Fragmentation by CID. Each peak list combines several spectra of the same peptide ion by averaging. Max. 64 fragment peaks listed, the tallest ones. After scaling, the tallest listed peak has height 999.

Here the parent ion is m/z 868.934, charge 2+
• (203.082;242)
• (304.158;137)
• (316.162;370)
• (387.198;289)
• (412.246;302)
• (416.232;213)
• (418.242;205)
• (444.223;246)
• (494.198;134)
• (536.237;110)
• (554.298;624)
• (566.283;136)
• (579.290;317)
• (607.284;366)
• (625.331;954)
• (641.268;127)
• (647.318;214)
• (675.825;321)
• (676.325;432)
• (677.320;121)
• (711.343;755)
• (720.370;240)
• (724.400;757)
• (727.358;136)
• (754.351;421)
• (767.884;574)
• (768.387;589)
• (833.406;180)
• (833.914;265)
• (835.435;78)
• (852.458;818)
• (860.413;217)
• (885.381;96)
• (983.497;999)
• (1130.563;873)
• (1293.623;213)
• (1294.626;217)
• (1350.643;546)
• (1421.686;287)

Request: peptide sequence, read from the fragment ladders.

Given a precursor m/z of 868.934 and a charge of 2+, the neutral mass equals 1735.853 Da.

y fragments, read from the C-terminus, starting with one water and one proton (19.018):
y2 304.158: +285.140 = a gap that could be E + R, or V + W
y4 554.298: +250.140 = a gap that could be H + L/I
y5 625.331: +71.033 = A
y6 724.400: +99.069 = V
y7 852.458: +128.058 = Q
y8 983.497: +131.039 = M
y9 1130.563: +147.066 = F
y10 1293.623: +163.060 = Y
y11 1350.643: +57.020 = G
y12 1421.686: +71.043 = A
Intact peptide (MH+) less the final y ion: 315.17 = an unassigned stretch

b-ion ladder, read starting at the N-terminus, from a single proton (1.007):
b2 203.082: +202.075 = a gap that could be A + M, or C + V, or D + S
b3 316.162: +113.080 = L/I
b4 387.198: +71.036 = A
b5 444.223: +57.025 = G
b6 607.284: +163.061 = Y
b7 754.351: +147.067 = F
b8 885.381: +131.030 = M

Combined: [gap 202.075]LAGYFMQVA[gap 250.140][gap 285.140]. These steps give only the mass of each gap. Each L may be isoleucine.

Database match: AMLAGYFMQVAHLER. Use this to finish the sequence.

202.075 = AM (calculated 202.078)
250.140 = HL (calculated 250.143)
285.140 = ER (calculated 285.144)
Whole peptide: calculated 1735.854 Da, measured 1735.853.

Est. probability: 99%
Peaks accounted for: 203.082 b2 | 304.158 y2 | 316.162 b3 | 387.198 b4 | 416.232 a5 | 444.223 b5 | 554.298 y4 | 579.290 a6 | 607.284 b6 | 625.331 y5 | 647.318 y10^2 | 675.825 y11^2 | 676.325 y11^2 M+1 | 711.343 y12^2 | 724.400 y6 | 754.351 b7 | 767.884 y13^2 | 768.387 y13^2 M+1 | 833.406 y14^2 | 833.914 y14^2 M+1 | 835.435 y7-NH3 | 852.458 y7 | 860.413 prec-NH3^2 | 885.381 b8 | 983.497 y8 | 1130.563 y9 | 1293.623 y10 | 1294.626 y10 M+1 | 1350.643 y11 | 1421.686 y12